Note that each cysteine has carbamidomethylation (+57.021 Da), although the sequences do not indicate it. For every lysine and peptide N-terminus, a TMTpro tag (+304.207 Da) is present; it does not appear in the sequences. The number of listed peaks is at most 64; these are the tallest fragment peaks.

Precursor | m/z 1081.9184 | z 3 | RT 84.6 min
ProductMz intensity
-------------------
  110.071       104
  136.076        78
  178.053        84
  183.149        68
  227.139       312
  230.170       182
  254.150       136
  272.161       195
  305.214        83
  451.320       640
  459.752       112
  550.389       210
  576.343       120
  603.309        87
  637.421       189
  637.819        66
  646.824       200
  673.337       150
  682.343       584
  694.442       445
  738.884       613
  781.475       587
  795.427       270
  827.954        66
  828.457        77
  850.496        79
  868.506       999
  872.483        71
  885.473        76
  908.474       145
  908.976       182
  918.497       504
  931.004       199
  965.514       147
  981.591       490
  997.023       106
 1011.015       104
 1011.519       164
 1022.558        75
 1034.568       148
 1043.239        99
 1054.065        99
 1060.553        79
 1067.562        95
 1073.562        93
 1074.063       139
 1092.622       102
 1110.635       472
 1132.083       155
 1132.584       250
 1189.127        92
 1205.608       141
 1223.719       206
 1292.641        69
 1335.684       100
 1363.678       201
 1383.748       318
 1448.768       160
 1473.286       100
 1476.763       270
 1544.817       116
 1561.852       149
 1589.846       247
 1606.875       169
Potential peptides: not identified
Measured neutral mass: 3242.733 Da

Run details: Organisms in this study: Acyrthosiphon pisum and Mus musculus. Sample details: material: tissue membrane protein fraction (pooled TMT mix of six tissues); tmt channels: kidney, heart, brain, liver, brown adipose tissue, white adipose tissue (2 replicates each), tissue mixture; extract: SDC-ACE enriched de-palmitoylated peptides; method: TMTpro labelling, high pH RP fractionation, Orbitrap Exploris 480, HCD; fraction: high pH fraction 04. The proteins had been digested by trypsin. Fragmentation was carried out by HCD.